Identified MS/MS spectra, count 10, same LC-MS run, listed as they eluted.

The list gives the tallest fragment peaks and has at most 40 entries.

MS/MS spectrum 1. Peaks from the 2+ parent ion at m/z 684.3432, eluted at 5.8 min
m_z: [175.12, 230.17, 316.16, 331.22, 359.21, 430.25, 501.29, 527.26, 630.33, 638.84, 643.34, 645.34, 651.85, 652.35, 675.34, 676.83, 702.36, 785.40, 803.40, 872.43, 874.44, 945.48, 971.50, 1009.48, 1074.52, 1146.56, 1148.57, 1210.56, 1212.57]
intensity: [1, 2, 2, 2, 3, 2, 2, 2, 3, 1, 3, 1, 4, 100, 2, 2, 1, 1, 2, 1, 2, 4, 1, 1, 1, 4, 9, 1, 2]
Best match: (tmt)-EAAGSGM(ox)SVTGR
Reliability: 90%
Could also be: none
Modified residues: a TMT 6/10/11-plex tag on the N-terminus and oxidation on M7; Calculated mass: 1366.6714 Da; Bonds covered: 6 of 11; Protein: 1,3-beta-glucan synthase (CHLRE_13g574900v5, A0A2K3CZX6); Protein positions: 1490-1501; Order not fixed by the main ion series: G4-S5, M7-G11
Explained peaks: 175.12 is y1, 230.17 is tag ion, 316.16 is y3-NH3, 331.22 is a1, 359.21 is b1, 430.25 is b2, 501.29 is b3, 645.34 is b5, 652.35 is p-CH4SO 2+, 675.34 is p-H2O 2+, 702.36 is b6, 785.40 is b7-CH4SO, 803.40 is y9-CH4SO, 872.43 is b8-CH4SO, 874.44 is y10-CH4SO, 945.48 is y11-CH4SO, 971.50 is b9-CH4SO, 1009.48 is y11

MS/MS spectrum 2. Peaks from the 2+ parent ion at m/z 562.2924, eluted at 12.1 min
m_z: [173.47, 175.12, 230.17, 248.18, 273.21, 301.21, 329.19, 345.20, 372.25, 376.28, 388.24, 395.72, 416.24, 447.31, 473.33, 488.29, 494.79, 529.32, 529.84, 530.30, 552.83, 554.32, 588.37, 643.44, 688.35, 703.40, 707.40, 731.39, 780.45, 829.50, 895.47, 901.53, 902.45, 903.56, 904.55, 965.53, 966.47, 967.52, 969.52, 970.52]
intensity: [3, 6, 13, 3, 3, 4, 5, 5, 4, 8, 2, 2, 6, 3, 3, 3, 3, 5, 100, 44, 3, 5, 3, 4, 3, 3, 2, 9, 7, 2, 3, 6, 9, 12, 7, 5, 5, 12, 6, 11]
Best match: (tmt)-AAPFDM(ox)AR
Reliability: 90%
Could also be: none
Modified residues: a TMT 6/10/11-plex tag on the N-terminus and oxidation on M6; Calculated mass: 1122.5695 Da; Bonds covered: 4 of 7; Protein: C-type lectin domain-containing protein (CHLRE_12g552300v5, A0A2K3D619); Protein positions: 429-436; Order not fixed by the main ion series: P3-D5, M6-A7
Explained peaks: 175.12 is y1, 230.17 is tag ion, 273.21 is a1, 301.21 is b1, 329.19 is y3-CH4SO, 372.25 is b2, 703.40 is a5, 731.39 is b5

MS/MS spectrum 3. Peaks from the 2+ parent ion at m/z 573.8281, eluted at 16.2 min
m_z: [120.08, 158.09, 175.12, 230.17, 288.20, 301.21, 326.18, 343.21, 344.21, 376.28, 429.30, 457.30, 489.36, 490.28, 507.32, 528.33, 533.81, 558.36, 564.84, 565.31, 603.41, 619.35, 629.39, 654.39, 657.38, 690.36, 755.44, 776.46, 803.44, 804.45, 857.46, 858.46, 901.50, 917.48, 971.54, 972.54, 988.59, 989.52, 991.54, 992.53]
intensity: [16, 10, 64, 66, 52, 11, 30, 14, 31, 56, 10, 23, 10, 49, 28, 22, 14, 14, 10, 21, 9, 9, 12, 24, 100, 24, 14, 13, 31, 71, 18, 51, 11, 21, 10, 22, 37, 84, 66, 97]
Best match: (tmt)-NIAEFPAR
Reliability: 99%
Could also be: none
Modified residues: a TMT 6/10/11-plex tag on the N-terminus; Calculated mass: 1145.6396 Da; Bonds covered: 7 of 7; Protein: L-ascorbate peroxidase (apx1, O49822); Protein positions: 70-77; Order not fixed by the main ion series: none
Explained peaks: 120.08 is imm(F), 158.09 is y1-NH3, 175.12 is y1, 230.17 is tag ion, 326.18 is y3-NH3, 343.21 is y3, 344.21 is b1, 429.30 is a2, 457.30 is b2, 490.28 is y4, 528.33 is b3, 565.31 is p-NH3 2+, 629.39 is a4, 657.38 is b4, 690.36 is y6, 776.46 is a5, 803.44 is y7, 804.45 is b5, 901.50 is b6, 972.54 is b7

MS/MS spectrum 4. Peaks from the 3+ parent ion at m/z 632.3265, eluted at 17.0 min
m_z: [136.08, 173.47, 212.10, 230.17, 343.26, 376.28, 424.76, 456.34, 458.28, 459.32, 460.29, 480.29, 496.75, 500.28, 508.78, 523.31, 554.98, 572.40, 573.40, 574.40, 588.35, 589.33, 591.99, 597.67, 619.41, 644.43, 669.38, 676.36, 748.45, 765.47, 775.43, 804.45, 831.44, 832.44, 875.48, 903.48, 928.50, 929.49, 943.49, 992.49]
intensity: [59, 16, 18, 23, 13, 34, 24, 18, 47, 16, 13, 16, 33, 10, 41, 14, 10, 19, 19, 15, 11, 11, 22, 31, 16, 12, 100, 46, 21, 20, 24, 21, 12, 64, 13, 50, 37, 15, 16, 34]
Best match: (tmt)-LDPNYAPNEEM(ox)K(tmt)
Reliability: 99%
Could also be: none
Modified residues: a TMT 6/10/11-plex tag on the N-terminus, oxidation on M11 and a TMT 6/10/11-plex tag on K12; Calculated mass: 1893.9548 Da; Bonds covered: 7 of 11; Protein: Phospholipid-transporting ATPase (CHLRE_12g536000v5, A0A2K3D560); Protein positions: 600-611; Order not fixed by the main ion series: P3-N4, P7-E10
Explained peaks: 136.08 is imm(Y), 212.10 is internal PN, 230.17 is tag ion, 343.26 is b1, 376.28 is y1, 458.28 is b2, 459.32 is y2-CH4SO, 496.75 is y6 2+, 523.31 is y2, 588.35 is y3-CH4SO, 669.38 is b4, 804.45 is a5, 831.44 is y5-CH4SO, 832.44 is b5, 875.48 is a6, 903.48 is b6, 928.50 is y6-CH4SO, 992.49 is y6

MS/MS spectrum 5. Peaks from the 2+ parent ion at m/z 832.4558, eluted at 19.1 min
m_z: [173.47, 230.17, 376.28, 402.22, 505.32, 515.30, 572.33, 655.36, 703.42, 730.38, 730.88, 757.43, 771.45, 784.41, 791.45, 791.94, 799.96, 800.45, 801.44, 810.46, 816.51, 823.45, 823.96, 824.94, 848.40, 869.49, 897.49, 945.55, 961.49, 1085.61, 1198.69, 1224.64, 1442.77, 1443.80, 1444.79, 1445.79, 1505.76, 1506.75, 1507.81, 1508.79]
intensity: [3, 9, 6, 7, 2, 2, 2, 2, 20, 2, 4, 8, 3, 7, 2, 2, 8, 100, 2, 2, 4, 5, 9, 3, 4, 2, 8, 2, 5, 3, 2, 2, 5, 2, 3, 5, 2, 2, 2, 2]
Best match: (tmt)-GDLGM(ox)EIPTEK(tmt)
Reliability: 99%
Could also be: none
Modified residues: a TMT 6/10/11-plex tag on the N-terminus, oxidation on M5 and a TMT 6/10/11-plex tag on K11; Calculated mass: 1662.8904 Da; Bonds covered: 8 of 10; Protein: Pyruvate kinase (CHLRE_12g533550v5, A8IVR6); Protein positions: 263-273; Order not fixed by the main ion series: G1-D2, P8-T9
Explained peaks: 230.17 is tag ion, 376.28 is y1, 402.22 is b2, 505.32 is y2, 515.30 is b3, 572.33 is b4, 655.36 is b5-CH4SO, 703.42 is y4, 784.41 is b6-CH4SO, 800.45 is p-CH4SO 2+, 816.51 is y5, 823.45 is p-H2O 2+, 848.40 is b6, 897.49 is b7-CH4SO, 945.55 is y6, 961.49 is b7, 1085.61 is y8-CH4SO, 1198.69 is y9-CH4SO, 1224.64 is b10-CH4SO

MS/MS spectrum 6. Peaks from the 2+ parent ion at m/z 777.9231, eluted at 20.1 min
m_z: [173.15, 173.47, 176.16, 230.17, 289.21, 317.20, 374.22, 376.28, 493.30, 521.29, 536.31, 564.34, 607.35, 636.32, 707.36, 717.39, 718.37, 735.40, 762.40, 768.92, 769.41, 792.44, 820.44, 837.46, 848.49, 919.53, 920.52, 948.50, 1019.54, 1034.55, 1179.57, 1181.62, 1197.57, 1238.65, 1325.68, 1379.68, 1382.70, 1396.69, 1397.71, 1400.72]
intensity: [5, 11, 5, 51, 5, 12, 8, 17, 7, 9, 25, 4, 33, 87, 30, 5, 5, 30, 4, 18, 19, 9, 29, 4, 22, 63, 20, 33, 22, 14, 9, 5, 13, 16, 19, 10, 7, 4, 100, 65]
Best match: (tmt)-SGFDALQAC(cam)K(tmt)
Reliability: 99%
Could also be: none
Modified residues: a TMT 6/10/11-plex tag on the N-terminus, carbamidomethylation on C9 and a TMT 6/10/11-plex tag on K10; Calculated mass: 1553.8278 Da; Bonds covered: 9 of 9; Protein: Apple domain-containing protein (CHLRE_09g397623v5, A0A2K3DEP4); Protein positions: 207-216; Order not fixed by the main ion series: none
Explained peaks: 230.17 is tag ion, 289.21 is a1, 317.20 is b1, 374.22 is b2, 376.28 is y1, 493.30 is a3, 521.29 is b3, 536.31 is y2, 607.35 is y3, 636.32 is b4, 707.36 is b5, 717.39 is y4-H2O, 718.37 is y4-NH3, 735.40 is y4, 768.92 is p-H2O 2+, 769.41 is p-NH3 2+, 792.44 is a6, 820.44 is b6, 848.49 is y5, 919.53 is y6, 948.50 is b7, 1019.54 is b8, 1034.55 is y7, 1179.57 is b9, 1181.62 is y8, 1238.65 is y9

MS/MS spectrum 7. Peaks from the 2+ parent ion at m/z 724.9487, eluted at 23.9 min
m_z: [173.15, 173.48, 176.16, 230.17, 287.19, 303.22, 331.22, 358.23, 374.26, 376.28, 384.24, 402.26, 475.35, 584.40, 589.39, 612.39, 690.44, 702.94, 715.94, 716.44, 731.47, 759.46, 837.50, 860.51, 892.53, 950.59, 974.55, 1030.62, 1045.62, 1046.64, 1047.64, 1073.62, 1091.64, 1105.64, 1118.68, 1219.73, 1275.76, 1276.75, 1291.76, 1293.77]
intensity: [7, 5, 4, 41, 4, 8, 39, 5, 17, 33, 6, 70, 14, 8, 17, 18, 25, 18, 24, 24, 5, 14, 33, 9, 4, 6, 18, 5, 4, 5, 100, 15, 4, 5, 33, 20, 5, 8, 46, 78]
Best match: (tmt)-TAPIFTNVK(tmt)
Reliability: 99%
Could also be: none
Modified residues: a TMT 6/10/11-plex tag on the N-terminus and a TMT 6/10/11-plex tag on K9; Calculated mass: 1447.8804 Da; Bonds covered: 8 of 8; Protein: Ion transport domain-containing protein (CHLRE_10g434600v5, A0A2K3DA34); Protein positions: 1313-1321; Order not fixed by the main ion series: none
Explained peaks: 230.17 is tag ion, 303.22 is a1, 331.22 is b1, 374.26 is a2, 376.28 is y1, 384.24 is b2-H2O, 402.26 is b2, 475.35 is y2, 589.39 is y3, 612.39 is b4, 690.44 is y4, 715.94 is p-H2O 2+, 716.44 is p-NH3 2+, 731.47 is a5, 759.46 is b5, 837.50 is y5, 860.51 is b6, 950.59 is y6, 974.55 is b7, 1030.62 is y7-NH3, 1047.64 is y7, 1073.62 is b8, 1118.68 is y8

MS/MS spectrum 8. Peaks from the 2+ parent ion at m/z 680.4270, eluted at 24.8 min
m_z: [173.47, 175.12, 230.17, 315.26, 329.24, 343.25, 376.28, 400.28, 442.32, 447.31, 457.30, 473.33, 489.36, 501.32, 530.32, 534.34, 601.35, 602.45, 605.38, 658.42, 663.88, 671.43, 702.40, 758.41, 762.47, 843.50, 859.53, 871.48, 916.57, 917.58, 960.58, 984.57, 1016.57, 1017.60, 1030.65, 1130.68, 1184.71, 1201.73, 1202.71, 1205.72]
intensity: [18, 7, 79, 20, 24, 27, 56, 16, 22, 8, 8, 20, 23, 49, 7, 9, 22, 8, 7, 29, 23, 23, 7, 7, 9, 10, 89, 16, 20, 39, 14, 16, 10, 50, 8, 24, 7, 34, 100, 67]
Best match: (tmt)-IGTPC(cam)ILK(tmt)
Reliability: 99%
Could also be: none
Modified residues: a TMT 6/10/11-plex tag on the N-terminus, carbamidomethylation on C5 and a TMT 6/10/11-plex tag on K8; Calculated mass: 1358.8361 Da; Bonds covered: 7 of 7; Protein: Fungal lipase-type domain-containing protein (CHLRE_11g480250v5, A0A2K3D8M6); Protein positions: 505-512; Order not fixed by the main ion series: none
Explained peaks: 230.17 is tag ion, 315.26 is a1, 343.25 is b1, 376.28 is y1, 400.28 is b2, 473.33 is a3, 489.36 is y2, 501.32 is b3, 602.45 is y3, 671.43 is p-H2O 2+, 758.41 is b5, 762.47 is y4, 843.50 is a6, 859.53 is y5, 871.48 is b6, 960.58 is y6, 984.57 is b7, 1017.60 is y7

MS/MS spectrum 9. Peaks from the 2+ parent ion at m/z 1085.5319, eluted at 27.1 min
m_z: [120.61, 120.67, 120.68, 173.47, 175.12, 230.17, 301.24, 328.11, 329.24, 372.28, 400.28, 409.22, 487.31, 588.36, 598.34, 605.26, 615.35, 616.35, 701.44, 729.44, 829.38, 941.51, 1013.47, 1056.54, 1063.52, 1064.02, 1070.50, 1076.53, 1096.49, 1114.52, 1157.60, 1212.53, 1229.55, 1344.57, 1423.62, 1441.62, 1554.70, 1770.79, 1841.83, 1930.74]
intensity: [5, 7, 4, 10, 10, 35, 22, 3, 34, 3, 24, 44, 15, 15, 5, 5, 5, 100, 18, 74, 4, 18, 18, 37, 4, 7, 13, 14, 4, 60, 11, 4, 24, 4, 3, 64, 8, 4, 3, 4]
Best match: (tmt)-VASEIPDDTPSSFADFSR
Reliability: 99%
Could also be: none
Modified residues: a TMT 6/10/11-plex tag on the N-terminus; Calculated mass: 2169.0429 Da; Bonds covered: 12 of 17; Protein: 38 kDa ribosome-associated protein (Rap38, Q6Y682); Protein positions: 95-112; Order not fixed by the main ion series: P10-S11, S12-D15, F16-S17
Explained peaks: 175.12 is y1, 230.17 is tag ion, 301.24 is a1, 328.11 is internal PDD, 329.24 is b1, 372.28 is a2, 400.28 is b2, 409.22 is y3, 487.31 is b3, 588.36 is a4, 598.34 is b4-H2O, 605.26 is internal PSSFAD, 616.35 is b4, 701.44 is a5, 729.44 is b5, 829.38 is y7, 941.51 is b7, 1013.47 is y9, 1056.54 is b8, 1076.53 is p-H2O 2+, 1114.52 is y10, 1157.60 is b9, 1229.55 is y11, 1344.57 is y12, 1423.62 is y13-H2O, 1441.62 is y13, 1554.70 is y14, 1770.79 is y16, 1841.83 is y17

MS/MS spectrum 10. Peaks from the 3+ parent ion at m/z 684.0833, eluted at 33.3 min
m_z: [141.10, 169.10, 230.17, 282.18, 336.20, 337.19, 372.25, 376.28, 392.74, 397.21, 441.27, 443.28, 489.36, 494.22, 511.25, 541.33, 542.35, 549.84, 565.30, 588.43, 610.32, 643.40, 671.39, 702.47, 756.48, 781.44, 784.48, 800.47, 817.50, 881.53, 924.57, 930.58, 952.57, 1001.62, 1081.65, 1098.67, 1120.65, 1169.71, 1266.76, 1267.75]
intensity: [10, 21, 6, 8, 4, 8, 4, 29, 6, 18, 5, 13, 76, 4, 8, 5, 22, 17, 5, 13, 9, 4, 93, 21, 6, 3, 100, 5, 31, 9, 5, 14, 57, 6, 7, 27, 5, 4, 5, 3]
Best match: (tmt)-AAAVELPAPALDNVLK(tmt)
Reliability: 99%
Could also be: none
Modified residues: a TMT 6/10/11-plex tag on the N-terminus and a TMT 6/10/11-plex tag on K16; Calculated mass: 2049.2240 Da; Bonds covered: 14 of 15; Protein: Nucleolar complex protein 2 (CHLRE_09g391652v5, A0A2K3DE77); Protein positions: 479-494; Order not fixed by the main ion series: A1-A2
Explained peaks: 141.10 is internal PA-CO, 169.10 is internal PA, 230.17 is tag ion, 282.18 is internal LPA, 337.19 is internal PAPA, 372.25 is b2, 376.28 is y1, 397.21 is internal PALD, 443.28 is b3, 489.36 is y2, 511.25 is internal PALDN, 541.33 is y8-NH3 2+, 542.35 is b4, 549.84 is y8 2+, 565.30 is internal PAPALD, 588.43 is y3, 610.32 is internal PALDNV, 643.40 is a5, 671.39 is b5, 702.47 is y4, 756.48 is a6, 784.48 is b6, 800.47 is y5-NH3, 817.50 is y5, 881.53 is b7, 924.57 is a8, 930.58 is y6, 952.57 is b8, 1001.62 is y7, 1081.65 is y8-NH3, 1098.67 is y8, 1120.65 is b10, 1169.71 is y9, 1266.76 is y10

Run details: Organism of origin: Chlamydomonas reinhardtii. Protease: trypsin. Acquisition details: instrument Orbitrap Fusion, fragmentation HCD.